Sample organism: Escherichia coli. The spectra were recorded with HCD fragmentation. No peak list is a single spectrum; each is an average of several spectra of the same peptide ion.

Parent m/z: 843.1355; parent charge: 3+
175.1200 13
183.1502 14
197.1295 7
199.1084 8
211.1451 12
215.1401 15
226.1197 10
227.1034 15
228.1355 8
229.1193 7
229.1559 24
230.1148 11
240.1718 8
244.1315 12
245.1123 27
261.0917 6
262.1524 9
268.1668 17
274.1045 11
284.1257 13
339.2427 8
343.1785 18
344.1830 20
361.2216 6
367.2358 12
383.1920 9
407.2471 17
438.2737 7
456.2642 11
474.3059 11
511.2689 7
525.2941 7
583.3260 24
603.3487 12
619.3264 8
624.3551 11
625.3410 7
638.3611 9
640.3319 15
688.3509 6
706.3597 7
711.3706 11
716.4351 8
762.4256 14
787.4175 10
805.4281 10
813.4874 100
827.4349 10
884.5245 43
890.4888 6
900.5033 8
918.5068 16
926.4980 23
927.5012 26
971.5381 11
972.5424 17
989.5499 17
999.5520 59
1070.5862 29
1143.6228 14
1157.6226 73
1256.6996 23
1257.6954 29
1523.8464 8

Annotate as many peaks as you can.
175.1200 y1; 262.1524 y2; 361.2216 y3; 474.3059 y4; 603.3487 y5; 716.4351 y6; 813.4874 y7; 407.2471 y7²⁺; 884.5245 y8; 999.5520 y9; 1070.5862 y10; 1157.6226 y11; 1256.6996 y12; 343.1785 b3; 456.2642 b4; 619.3264 b5; 706.3597 b6; 805.4281 b7; 918.5068 b8; 989.5499 b9; 1143.6228 b11; 688.3509 b6-H2O; 787.4175 b7-H2O; 900.5033 b8-H2O; 971.5381 b9-H2O; 183.1502 int(PL-CO); 211.1451 int(PL); 226.1197 int(APG); 274.1045 int(SAD); 284.1257 int(DAP); 1257.6954 y12 13C

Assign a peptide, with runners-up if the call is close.
VGWLYSVIAPGKVSADAPLELVSR
Match probability: 99%

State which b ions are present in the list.
b3, b4, b5, b6, b7, b8, b9 and b11.

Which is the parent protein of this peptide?
Protein YiiM (yiiM, P32157), residues 142 to 165.